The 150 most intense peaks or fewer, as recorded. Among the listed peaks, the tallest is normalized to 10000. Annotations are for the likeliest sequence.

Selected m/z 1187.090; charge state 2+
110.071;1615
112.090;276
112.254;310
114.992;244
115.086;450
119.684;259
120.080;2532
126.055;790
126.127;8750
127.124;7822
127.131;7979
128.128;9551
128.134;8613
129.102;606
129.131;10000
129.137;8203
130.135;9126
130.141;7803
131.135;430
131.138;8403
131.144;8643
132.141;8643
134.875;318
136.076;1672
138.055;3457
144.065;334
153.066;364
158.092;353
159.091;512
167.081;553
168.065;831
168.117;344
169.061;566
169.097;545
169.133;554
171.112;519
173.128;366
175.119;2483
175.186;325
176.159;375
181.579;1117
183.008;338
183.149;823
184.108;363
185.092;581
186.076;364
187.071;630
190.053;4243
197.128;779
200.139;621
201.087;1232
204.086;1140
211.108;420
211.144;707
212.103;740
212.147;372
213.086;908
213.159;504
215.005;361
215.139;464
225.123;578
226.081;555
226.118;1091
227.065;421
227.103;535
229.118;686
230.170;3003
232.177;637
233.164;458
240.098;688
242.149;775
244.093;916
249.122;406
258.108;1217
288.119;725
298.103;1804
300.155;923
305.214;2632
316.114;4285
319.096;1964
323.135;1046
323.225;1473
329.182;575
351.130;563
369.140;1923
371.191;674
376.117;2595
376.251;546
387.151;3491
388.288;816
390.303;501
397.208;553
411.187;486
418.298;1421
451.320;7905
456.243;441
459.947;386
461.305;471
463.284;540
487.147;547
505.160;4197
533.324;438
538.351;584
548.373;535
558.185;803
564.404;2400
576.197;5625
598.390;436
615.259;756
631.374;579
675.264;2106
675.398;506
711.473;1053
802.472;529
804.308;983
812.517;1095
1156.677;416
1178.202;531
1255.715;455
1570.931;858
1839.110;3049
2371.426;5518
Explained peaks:
y1 +K[TMTpro]	451.320
y2 +I	564.404
y3 +F	711.473
y4 +T	812.517
b1 +[Acetyl]-M[Oxidation]	190.053
b2 +E	319.096
b3 +G	376.117
b4 +E	505.160
b5 +A	576.197
b6 +V	675.264
b7 +E	804.308
b4-H2O	487.147
b5-H2O	558.185
int(GEA-H2O)	240.098
int(GEA)	258.108
int(EGE-H2O)	298.103
int(EAV)	300.155
int(EGE)	316.114
int(AVEA)	371.191
int(EGEA)	387.151
immonium F	120.080
whole tag	305.214
reporter	126.127
reporter	127.124
reporter	127.131
reporter	128.128
reporter	128.134
reporter	129.131
reporter	129.137
reporter	130.135
reporter	130.141
reporter	131.135
reporter	131.138
reporter	131.144
reporter	132.141
Ranked matches: {"[Acetyl]-M[Oxidation]EGEAVEAIVEESETFIK[TMTpro]": "almost certain"}
Modifications: acetylation on the N-terminus, oxidation on M1 and a TMTpro tag on K18
Monoisotopic mass: 2372.1630 Da
Explained intensity: 70%
Species: Mus musculus
Precursor neutral mass: 2372.165 Da
Order taken from the database: A8-E14

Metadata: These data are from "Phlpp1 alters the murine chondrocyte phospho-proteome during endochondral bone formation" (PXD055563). The biological material was derived from Mus musculus. Recorded for this sample: material: chondrocytes; extract: total protein (unenriched); fraction: 06. The proteins underwent trypsin digestion. Acquisition was done on Orbitrap Fusion Lumos.